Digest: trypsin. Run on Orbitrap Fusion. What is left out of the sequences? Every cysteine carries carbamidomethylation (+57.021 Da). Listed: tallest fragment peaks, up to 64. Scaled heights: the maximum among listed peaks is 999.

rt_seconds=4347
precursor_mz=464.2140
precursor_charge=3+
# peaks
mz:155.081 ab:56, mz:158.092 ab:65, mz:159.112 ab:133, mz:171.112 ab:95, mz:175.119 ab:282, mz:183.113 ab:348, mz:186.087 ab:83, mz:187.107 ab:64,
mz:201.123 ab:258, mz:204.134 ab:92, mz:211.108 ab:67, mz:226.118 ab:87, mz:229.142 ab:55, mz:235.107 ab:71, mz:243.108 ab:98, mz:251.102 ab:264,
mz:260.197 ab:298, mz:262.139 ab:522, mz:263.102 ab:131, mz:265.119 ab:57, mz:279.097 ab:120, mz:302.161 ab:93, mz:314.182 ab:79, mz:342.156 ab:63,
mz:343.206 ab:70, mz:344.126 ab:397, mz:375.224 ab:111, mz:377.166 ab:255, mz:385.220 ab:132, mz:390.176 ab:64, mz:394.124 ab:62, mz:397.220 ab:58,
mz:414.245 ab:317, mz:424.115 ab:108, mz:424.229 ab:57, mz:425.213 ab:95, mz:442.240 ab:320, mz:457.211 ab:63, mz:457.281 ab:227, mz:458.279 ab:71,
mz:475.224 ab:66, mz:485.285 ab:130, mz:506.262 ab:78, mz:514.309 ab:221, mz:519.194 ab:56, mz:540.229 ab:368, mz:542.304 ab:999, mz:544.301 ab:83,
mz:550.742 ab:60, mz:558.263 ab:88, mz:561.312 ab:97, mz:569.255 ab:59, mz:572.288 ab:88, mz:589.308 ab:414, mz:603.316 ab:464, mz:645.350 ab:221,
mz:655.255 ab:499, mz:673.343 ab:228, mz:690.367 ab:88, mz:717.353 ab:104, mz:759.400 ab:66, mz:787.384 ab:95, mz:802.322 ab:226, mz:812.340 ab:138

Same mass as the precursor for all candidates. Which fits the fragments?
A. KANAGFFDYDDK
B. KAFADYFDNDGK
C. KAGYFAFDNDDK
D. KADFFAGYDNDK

The peptide is KANAGFFDYDDK (A). Matched b and y ion counts: 9 for A, 1 for B, 2 for C and 1 for D.

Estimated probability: 99%
Ion assignments: 183.113 [b2-NH3], 243.108 [int NAG], 262.139 [y2], 314.182 [b3], 377.166 [y3], 385.220 [b4], 390.176 [int NAGF], 394.124 [int DYD], 414.245 [a5], 424.229 [b5-H2O], 425.213 [b5-NH3], 442.240 [b5], 540.229 [y4], 561.312 [a6], 589.308 [b6], 655.255 [y5], 802.322 [y6]